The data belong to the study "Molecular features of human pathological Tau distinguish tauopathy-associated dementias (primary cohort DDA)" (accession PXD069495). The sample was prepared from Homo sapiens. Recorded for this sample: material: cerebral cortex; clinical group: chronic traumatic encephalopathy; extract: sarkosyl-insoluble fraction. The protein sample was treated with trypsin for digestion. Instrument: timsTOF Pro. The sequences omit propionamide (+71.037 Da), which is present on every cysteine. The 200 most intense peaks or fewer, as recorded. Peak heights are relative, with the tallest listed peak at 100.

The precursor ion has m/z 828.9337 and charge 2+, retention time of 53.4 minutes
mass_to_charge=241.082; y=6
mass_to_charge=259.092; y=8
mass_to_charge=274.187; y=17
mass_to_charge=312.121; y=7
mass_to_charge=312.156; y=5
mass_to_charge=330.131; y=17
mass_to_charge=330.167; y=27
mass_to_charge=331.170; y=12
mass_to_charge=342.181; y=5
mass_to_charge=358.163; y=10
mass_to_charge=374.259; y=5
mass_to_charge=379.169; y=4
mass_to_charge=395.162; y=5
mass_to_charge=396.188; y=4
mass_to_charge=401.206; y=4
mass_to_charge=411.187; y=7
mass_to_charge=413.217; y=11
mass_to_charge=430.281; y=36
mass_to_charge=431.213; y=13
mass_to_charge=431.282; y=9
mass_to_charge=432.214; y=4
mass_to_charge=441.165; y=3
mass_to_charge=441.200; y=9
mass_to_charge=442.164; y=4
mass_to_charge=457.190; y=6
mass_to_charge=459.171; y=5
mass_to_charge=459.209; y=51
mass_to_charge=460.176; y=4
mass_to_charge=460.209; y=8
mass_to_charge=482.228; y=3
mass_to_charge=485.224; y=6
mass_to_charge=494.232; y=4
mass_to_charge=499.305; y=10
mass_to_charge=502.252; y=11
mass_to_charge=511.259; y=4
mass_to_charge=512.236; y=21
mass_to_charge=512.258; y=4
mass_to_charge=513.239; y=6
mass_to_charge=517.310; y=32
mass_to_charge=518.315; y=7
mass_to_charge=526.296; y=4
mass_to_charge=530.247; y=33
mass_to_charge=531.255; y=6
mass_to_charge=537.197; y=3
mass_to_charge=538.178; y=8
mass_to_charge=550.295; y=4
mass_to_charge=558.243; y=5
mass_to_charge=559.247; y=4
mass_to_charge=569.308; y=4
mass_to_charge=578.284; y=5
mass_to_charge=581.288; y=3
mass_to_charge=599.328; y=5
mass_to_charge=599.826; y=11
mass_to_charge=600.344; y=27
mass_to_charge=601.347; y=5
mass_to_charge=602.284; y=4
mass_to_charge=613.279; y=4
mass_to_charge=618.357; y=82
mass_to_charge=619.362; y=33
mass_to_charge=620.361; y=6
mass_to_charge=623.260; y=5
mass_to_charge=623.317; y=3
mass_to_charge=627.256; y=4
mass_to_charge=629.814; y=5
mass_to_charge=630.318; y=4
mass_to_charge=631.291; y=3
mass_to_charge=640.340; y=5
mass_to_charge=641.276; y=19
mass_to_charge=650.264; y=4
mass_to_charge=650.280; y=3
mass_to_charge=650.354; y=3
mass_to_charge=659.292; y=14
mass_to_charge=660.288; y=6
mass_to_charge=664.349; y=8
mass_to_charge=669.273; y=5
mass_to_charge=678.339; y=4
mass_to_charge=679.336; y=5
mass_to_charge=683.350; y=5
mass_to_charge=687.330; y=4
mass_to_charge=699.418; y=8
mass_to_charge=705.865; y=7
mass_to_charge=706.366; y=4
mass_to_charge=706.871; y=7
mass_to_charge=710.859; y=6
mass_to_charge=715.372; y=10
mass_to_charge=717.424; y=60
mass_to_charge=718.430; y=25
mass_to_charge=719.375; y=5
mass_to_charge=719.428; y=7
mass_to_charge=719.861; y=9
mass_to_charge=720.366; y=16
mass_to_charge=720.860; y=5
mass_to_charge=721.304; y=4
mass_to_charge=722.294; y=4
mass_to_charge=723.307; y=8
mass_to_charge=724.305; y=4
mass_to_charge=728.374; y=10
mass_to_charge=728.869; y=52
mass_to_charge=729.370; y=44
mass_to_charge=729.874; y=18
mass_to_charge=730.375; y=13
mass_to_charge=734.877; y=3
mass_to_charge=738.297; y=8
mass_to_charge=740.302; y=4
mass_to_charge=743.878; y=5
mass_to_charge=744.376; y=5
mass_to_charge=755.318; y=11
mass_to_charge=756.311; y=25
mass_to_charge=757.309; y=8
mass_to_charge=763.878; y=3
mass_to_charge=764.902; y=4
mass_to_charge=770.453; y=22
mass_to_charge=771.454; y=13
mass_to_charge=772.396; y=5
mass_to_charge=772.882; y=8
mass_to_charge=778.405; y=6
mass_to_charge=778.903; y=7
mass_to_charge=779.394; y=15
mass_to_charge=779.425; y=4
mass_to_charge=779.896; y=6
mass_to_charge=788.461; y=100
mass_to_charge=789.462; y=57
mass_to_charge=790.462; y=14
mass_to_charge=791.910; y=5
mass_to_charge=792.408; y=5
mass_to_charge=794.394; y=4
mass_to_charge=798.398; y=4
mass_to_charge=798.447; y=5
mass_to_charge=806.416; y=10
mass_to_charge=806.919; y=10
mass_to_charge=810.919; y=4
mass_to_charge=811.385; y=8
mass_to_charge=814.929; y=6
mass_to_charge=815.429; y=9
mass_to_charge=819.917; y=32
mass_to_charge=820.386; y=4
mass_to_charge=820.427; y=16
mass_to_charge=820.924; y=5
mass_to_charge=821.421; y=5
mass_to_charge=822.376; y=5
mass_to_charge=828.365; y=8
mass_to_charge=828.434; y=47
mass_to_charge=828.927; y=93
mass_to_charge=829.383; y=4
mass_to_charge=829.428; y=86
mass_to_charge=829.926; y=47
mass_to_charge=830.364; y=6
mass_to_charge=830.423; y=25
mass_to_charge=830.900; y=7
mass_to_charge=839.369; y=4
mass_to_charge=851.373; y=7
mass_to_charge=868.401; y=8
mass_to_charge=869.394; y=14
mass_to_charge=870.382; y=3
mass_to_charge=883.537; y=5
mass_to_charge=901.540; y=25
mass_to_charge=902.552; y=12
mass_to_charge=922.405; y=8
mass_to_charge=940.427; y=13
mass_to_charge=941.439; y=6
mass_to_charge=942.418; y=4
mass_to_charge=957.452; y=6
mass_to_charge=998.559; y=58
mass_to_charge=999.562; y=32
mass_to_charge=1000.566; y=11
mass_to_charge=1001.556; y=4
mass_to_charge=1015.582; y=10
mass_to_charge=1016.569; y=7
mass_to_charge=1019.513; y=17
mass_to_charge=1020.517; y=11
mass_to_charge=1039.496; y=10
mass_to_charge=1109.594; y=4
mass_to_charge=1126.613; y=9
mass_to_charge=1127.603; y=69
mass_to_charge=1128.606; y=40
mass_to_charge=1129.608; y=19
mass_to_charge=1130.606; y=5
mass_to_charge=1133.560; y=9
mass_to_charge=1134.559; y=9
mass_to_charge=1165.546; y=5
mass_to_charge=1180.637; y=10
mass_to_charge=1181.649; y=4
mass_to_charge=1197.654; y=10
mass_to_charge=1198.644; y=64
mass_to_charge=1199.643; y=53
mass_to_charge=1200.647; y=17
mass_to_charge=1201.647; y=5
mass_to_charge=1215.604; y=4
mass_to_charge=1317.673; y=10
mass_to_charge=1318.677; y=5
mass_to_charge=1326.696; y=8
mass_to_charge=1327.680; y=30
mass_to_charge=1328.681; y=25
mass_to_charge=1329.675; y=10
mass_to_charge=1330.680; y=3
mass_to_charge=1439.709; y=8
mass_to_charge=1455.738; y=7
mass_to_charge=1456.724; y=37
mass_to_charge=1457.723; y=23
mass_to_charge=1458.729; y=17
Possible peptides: {"TVEEAEN(-nh3)IAVTSGVVR": "75%"}
Matched peaks: 788.461 [y8], 828.927 [prec(2+)], 829.428 [prec(2+) isotope], 618.357 [y6], 1127.603 [y11], 1198.644 [y12], 717.424 [y7], 998.559 [y10], 789.462 [y8 isotope], 1199.643 [y12 isotope], 728.869 [y14(2+)], 459.209 [b4], 829.926 [prec(2+) 2nd isotope], 729.370 [y14(2+) isotope], 1128.606 [y11 isotope], 1456.724 [y14], 430.281 [y4], 619.362 [y6 isotope], 530.247 [b5], 819.917 [prec-18(2+)], 517.310 [y5], 999.562 [y10 isotope], 1327.680 [y13], 330.167 [b3], 600.344 [y6-18], 756.311 [b7], 830.423 [prec(2+) 3rd isotope], 718.430 [y7 isotope], 1328.681 [y13 isotope], 901.540 [y9], 1457.723 [y14 isotope], 770.453 [y8-18], 512.236 [b5-18], 641.276 [b6-18], 1129.608 [y11 2nd isotope], 729.874 [y14(2+) 2nd isotope], 330.131 [EEA internal], 1458.729 [y14 2nd isotope], 274.187 [y2], 1200.647 [y12 2nd isotope], 720.366 [y14-17(2+)], 790.462 [y8 2nd isotope], 869.394 [b8], 659.292 [b6], 431.213 [a4], 730.375 [y14(2+) 3rd isotope], 940.427 [b9], 771.454 [y8-18 isotope], 331.170 [b3 isotope], 599.826 [y12(2+)], 502.252 [a5], 1000.566 [y10 2nd isotope], 358.163 [VEE internal], 1329.675 [y13 2nd isotope], 1180.637 [y12-18], 1039.496 [b10], 499.305 [y5-18], 441.200 [b4-18], 719.861 [y14-18(2+)], 431.282 [y4 isotope], 699.418 [y7-18], 259.092 [EE internal], 757.309 [b7 isotope], 664.349 [y13(2+)], 738.297 [b7-18], 460.209 [b4 isotope], 922.405 [b9-18], 1439.709 [y14-17], 312.121 [EEA-18 internal], 719.428 [y7 2nd isotope], 411.187 [AEN(-nh3)I internal], 851.373 [b8-18], 518.315 [y5 isotope], 778.903 [y15(2+) isotope], 513.239 [b5-18 isotope], 778.405 [y15(2+)], 620.361 [y6 2nd isotope], 241.082 [EE-18 internal], 531.255 [b5 isotope], 312.156 [b3-18], 883.537 [y9-18], 1201.647 [y12 3rd isotope], 1130.606 [y11 3rd isotope], 459.171 [EEAE internal], 601.347 [y6-18 isotope], 1109.594 [y11-18], 1181.649 [y12-18 isotope], 432.214 [a4 isotope], 1330.680 [y13 3rd isotope], 631.291 [a6]